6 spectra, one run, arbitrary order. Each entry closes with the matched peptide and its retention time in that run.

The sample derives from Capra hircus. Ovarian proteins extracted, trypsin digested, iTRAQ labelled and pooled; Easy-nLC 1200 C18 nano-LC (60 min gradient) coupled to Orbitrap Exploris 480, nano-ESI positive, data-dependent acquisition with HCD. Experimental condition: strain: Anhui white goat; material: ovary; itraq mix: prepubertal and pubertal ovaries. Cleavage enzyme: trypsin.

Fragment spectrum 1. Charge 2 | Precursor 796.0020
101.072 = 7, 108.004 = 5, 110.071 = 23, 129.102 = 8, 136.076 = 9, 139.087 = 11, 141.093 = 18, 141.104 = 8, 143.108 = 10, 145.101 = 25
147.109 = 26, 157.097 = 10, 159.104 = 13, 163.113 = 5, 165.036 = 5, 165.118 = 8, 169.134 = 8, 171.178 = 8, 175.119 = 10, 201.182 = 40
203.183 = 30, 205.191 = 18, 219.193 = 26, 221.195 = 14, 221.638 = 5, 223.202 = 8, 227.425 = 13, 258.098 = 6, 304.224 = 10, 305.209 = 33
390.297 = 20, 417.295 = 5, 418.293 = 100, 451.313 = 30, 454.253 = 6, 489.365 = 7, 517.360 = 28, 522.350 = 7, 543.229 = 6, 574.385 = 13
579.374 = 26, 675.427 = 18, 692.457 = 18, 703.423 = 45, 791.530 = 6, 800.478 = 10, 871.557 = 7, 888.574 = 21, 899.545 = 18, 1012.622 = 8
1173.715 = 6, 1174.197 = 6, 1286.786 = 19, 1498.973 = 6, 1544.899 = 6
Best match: (itraq8)-LVGEPVLGAK(itraq8), very high
Peak assignments: 451.31 y1+, 522.35 y2+, 579.37 y3+, 692.46 y4+, 791.53 y5+, 888.57 y6+, 1173.72 y9+, 418.29 b1+, 517.36 b2+, 574.39 b3+, 703.42 b4+, 800.48 b5+, 899.55 b6+, 1012.62 b7+, 675.43 y4-NH3+, 871.56 y6-NH3+, 390.30 a1+, 489.37 a2+, 129.10 internal-VG-CO, 157.10 internal-VG, 305.21 tag ion
tR = 42.6 min

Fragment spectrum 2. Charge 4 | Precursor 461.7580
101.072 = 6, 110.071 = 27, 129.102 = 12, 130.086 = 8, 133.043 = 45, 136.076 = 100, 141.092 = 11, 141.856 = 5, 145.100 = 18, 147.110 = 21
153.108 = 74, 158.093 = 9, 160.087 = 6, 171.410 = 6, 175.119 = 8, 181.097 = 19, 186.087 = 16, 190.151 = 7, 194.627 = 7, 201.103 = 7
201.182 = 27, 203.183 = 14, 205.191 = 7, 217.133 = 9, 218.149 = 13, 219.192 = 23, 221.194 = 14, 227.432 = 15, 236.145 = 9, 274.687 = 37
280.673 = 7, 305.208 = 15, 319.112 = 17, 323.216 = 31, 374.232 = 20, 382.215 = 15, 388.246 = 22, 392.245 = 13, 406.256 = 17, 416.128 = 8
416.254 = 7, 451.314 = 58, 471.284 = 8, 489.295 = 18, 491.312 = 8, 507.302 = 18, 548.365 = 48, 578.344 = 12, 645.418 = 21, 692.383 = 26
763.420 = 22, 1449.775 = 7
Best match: (itraq8)-TTANAIYC(cam)PPK(itraq8), very high
Peak assignments: 451.31 y1+, 548.37 y2+, 274.69 y2++, 645.42 y3+, 323.22 y3++, 406.26 b1+, 507.30 b2+, 578.34 b3+, 692.38 b4+, 763.42 b5+, 489.30 b2-H2O+, 186.09 internal-AN, 133.04 Imm-C(cam), 136.08 Imm-Y, 305.21 tag ion
tR = 33.1 min

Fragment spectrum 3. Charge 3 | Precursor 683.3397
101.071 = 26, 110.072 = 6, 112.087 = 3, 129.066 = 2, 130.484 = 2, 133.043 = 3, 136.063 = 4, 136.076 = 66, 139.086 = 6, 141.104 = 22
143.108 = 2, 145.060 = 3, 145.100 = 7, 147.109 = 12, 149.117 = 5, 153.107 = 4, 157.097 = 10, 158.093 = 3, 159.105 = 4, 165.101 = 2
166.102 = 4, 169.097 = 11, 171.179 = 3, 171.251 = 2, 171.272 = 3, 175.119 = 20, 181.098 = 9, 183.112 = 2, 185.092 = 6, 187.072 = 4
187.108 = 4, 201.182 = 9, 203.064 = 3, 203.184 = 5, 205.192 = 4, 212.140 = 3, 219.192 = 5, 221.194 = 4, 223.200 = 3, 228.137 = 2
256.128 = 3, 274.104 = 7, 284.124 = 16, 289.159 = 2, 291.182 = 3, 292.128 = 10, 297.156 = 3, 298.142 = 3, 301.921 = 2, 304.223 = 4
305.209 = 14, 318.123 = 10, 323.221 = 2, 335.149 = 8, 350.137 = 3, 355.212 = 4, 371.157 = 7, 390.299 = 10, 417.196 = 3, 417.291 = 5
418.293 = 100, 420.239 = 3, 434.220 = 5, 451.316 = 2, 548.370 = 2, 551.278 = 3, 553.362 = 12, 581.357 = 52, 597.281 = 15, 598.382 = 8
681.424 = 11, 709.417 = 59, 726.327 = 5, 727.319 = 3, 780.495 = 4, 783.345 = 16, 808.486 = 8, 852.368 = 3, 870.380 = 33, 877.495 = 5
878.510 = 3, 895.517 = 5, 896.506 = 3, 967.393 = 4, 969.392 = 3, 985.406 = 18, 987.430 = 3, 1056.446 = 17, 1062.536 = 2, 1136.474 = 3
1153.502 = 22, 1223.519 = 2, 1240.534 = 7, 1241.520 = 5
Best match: (itraq8)-LYQVSPADSGEYVC(cam)R, very high
Peak assignments: 175.12 y1+, 335.15 y2+, 434.22 y3+, 597.28 y4+, 726.33 y5+, 783.35 y6+, 870.38 y7+, 985.41 y8+, 1056.45 y9+, 1153.50 y10+, 1240.53 y11+, 418.29 b1+, 581.36 b2+, 709.42 b3+, 808.49 b4+, 895.52 b5+, 158.09 y1-NH3+, 318.12 y2-NH3+, 417.20 y3-NH3+, 852.37 y7-H2O+, 967.39 y8-H2O+, 1136.47 y10-NH3+, 1223.52 y11-NH3+, 877.50 b5-H2O+, 878.51 b5-NH3+, 390.30 a1+, 553.36 a2+, 681.42 a3+, 780.50 a4+, 141.10 internal-PA-CO, 145.06 internal-SG, 157.10 internal-SP-CO, 169.10 internal-PA, 185.09 internal-SP, 187.07 internal-AD, 187.11 internal-VS, 203.06 internal-DS, 256.13 internal-SPA, 274.10 internal-ADS, 284.12 internal-PAD, 292.13 internal-YQ, 350.14 internal-GEY, 371.16 internal-SPAD, 101.07 Imm-Q, 112.09 Imm-R-NH3, 133.04 Imm-C(cam), 136.08 Imm-Y
tR = 40.0 min

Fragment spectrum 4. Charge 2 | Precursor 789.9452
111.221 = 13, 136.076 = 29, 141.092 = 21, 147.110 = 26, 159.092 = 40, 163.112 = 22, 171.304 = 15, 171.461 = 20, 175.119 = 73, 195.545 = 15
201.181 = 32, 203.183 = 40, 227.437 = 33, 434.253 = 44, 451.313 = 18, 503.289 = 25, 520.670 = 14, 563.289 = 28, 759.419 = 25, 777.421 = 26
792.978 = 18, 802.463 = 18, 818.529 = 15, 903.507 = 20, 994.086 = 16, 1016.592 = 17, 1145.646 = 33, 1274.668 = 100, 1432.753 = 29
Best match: (itraq8)-EELTWLQSLR, very high
Peak assignments: 175.12 y1+, 503.29 y4+, 802.46 y6+, 903.51 y7+, 1016.59 y8+, 1145.65 y9+, 434.25 b1+, 563.29 b2+, 777.42 b4+, 759.42 b4-H2O+, 1274.67 b8-NH3+, 159.09 Imm-W
tR = 53.1 min

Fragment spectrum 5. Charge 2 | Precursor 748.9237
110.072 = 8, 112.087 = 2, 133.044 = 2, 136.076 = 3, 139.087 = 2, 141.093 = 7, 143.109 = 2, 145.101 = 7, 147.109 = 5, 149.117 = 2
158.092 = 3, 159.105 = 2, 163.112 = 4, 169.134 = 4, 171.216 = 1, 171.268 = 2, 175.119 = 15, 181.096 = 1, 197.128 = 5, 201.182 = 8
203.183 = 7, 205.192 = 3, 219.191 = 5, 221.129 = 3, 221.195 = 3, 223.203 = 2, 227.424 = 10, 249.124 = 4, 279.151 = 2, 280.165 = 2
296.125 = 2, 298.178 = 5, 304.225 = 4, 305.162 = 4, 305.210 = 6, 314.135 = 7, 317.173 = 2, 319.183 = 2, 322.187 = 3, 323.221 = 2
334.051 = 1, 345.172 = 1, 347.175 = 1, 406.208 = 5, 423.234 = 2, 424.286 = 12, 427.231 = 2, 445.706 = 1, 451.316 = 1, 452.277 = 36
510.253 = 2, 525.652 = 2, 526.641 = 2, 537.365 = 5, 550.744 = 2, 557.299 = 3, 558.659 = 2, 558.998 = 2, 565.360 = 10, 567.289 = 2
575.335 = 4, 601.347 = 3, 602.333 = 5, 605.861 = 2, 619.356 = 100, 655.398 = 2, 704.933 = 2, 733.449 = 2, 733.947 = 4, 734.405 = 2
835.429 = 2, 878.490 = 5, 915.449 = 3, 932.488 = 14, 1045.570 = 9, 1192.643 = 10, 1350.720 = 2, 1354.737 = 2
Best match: (itraq8)-FLPTDPVTFR, very high
Peak assignments: 175.12 y1+, 322.19 y2+, 423.23 y3+, 619.36 y5+, 835.43 y7+, 932.49 y8+, 1045.57 y9+, 452.28 b1+, 565.36 b2+, 878.49 b5+, 158.09 y1-NH3+, 305.16 y2-NH3+, 406.21 y3-NH3+, 601.35 y5-H2O+, 602.33 y5-NH3+, 915.45 y8-NH3+, 424.29 a1+, 537.37 a2+, 169.13 internal-PV-CO, 197.13 internal-PV, 221.13 internal-TF-CO, 249.12 internal-TF, 280.17 internal-PVT-H2O, 296.13 internal-PTD-H2O, 298.18 internal-PVT, 314.14 internal-PTD, 510.25 internal-PTDPV, 112.09 Imm-R-NH3, 305.21 tag ion
tR = 50.8 min

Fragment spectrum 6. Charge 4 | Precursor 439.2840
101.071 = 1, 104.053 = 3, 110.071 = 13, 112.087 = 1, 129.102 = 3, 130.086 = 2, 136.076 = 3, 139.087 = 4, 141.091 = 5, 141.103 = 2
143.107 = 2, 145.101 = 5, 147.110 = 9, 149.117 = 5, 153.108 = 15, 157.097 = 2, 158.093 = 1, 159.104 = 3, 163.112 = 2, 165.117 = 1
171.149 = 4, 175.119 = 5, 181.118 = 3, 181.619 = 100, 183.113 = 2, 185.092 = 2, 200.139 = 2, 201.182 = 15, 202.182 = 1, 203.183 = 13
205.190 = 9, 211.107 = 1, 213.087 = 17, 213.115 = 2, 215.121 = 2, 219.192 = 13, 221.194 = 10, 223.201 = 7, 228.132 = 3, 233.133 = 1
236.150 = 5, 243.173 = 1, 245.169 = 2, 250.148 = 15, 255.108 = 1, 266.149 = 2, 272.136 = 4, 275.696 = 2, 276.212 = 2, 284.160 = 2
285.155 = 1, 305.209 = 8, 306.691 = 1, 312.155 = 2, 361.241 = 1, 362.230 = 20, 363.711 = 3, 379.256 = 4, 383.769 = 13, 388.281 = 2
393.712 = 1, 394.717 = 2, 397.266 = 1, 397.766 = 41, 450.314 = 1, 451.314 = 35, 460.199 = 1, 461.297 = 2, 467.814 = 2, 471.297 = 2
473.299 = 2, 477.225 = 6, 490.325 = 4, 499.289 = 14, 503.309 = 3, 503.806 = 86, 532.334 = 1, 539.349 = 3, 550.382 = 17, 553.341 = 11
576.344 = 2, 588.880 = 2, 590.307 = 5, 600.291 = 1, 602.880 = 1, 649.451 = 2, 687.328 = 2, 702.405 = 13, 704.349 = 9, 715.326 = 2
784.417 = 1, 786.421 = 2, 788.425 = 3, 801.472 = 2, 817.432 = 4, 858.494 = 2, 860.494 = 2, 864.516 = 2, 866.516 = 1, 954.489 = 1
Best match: (itraq8)-GK(itraq8)PDVVVK(itraq8), very high
Peak assignments: 451.31 y1+, 550.38 y2+, 275.70 y2++, 649.45 y3+, 362.23 b1+, 397.77 b2++, 503.81 b4++, 553.34 b5++, 602.88 b6++, 312.16 internal-PDV, 305.21 tag ion
tR = 29.5 min